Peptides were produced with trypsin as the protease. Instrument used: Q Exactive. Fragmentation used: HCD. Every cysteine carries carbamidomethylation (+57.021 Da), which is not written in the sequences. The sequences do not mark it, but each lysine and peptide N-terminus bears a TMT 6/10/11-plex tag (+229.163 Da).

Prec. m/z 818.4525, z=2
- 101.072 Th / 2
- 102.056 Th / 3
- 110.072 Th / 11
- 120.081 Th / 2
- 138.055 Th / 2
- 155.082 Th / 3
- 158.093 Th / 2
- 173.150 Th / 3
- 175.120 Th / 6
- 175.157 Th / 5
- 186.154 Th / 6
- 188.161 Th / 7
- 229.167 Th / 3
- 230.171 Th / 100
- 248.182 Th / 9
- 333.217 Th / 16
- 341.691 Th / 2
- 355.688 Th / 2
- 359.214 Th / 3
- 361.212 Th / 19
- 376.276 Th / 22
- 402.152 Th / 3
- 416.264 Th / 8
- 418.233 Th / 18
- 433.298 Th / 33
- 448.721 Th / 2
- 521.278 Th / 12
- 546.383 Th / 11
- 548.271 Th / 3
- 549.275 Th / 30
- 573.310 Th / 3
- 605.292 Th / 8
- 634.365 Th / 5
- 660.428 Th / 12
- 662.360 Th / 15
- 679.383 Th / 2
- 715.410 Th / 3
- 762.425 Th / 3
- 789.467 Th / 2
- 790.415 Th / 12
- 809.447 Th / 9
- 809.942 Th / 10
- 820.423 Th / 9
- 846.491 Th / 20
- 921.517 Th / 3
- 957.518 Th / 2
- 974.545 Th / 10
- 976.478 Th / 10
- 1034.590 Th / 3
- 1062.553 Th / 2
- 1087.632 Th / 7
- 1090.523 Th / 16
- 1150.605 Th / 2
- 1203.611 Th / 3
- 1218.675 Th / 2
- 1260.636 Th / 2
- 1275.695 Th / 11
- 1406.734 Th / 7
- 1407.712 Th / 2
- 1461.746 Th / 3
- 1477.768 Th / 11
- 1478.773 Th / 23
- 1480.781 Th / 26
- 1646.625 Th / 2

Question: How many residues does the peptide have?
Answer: 11 residues in total.

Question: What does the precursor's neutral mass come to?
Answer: Using (m/z − 1.00728) × 2, the mass is 1634.890 Da.

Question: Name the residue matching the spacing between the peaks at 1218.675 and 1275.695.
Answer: A gap of 57.020 fits glycine (G), residue mass 57.021.

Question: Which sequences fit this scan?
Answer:
1. MGMLQGENIGK | 0.99

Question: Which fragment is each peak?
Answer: {"101.072": "Q immonium", "102.056": "E immonium", "230.171": "whole tag", "333.217": "a1", "361.212": "b1", "376.276": "y1", "418.233": "b2", "433.298": "y2", "521.278": "a3", "546.383": "y3", "549.275": "b3", "634.365": "a4", "660.428": "y4", "662.360": "b4", "762.425": "a5", "789.467": "y5", "790.415": "b5", "809.447": "p-H2O 2+", "809.942": "p-NH3 2+", "846.491": "y6", "957.518": "y7-NH3", "974.545": "y7", "976.478": "b7", "1087.632": "y8", "1090.523": "b8", "1203.611": "b9", "1218.675": "y9", "1260.636": "b10", "1275.695": "y10"}

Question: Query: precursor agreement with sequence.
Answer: We calculate m/z 818.4518, so the error is +0.9 ppm.

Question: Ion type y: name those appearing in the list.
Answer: y1, y2, y3, y4, y5, y6, y7, y8, y9 and y10.

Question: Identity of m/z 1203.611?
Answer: The ion observed at m/z 1203.611 is b9. It represents the first 9 residues (MGMLQGENI), charge 1+.